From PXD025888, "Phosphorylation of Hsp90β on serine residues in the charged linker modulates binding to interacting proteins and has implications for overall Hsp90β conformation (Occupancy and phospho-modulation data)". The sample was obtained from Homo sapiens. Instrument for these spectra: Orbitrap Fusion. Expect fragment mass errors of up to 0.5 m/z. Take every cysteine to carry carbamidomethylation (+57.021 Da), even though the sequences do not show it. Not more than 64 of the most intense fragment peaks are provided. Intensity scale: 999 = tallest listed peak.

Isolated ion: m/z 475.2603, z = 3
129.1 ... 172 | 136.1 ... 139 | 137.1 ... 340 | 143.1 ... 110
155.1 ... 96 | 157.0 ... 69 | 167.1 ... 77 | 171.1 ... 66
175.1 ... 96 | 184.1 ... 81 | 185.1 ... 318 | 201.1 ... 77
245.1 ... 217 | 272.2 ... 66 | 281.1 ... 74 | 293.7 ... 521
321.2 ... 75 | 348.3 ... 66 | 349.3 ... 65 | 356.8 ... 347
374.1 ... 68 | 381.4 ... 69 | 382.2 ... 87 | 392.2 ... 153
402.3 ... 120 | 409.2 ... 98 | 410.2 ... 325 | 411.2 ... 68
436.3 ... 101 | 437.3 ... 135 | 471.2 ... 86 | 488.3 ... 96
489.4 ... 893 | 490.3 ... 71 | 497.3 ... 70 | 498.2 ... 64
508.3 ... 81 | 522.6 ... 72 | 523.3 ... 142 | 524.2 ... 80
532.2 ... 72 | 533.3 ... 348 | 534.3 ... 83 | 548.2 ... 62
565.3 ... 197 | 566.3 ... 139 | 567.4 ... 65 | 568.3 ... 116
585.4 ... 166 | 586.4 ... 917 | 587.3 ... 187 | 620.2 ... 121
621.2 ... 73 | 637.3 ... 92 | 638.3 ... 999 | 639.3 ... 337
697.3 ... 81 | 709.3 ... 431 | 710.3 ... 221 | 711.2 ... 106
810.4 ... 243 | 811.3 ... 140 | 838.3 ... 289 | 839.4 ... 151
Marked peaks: y(1) +R(+10) 185.1, y(2) +K(+8) 321.2, y(3) +A 392.2, y(4) +P 489.4, y(4)^2 245.1, y(5) +P 586.4, y(5)^2 293.7, b(2) +R(+10)N 281.1, b(3) +E 410.2, b(4) +I 523.3, b(5) +D 638.3, b(6) +A 709.3, b(7) +E 838.3, y(1)-H2O 167.1, a(3) or y(10)^3 382.2, b(3) isotope 411.2, y(4) isotope 490.3, y(5) isotope 587.3, b(5) isotope 639.3, b(6) isotope 710.3, b(7) isotope 839.4
Possible peptides:
- R(+10)NEIDAEPPAK(+8)R(+10) (confident, 99%)
Elemental formula: C40[13C]18H98N10[15N]10O20
Calculated monoisotopic mass: 1422.7574 Da
Precursor error: +1.2 ppm
Explained intensity: 57%
From protein: Ribosome biogenesis protein BRX1 homolog (BRIX1, Q8TDN6)
Residues: 21-32
Taxon: Homo sapiens
Measured neutral mass: 1422.759 Da
Order taken from the database: R1-N2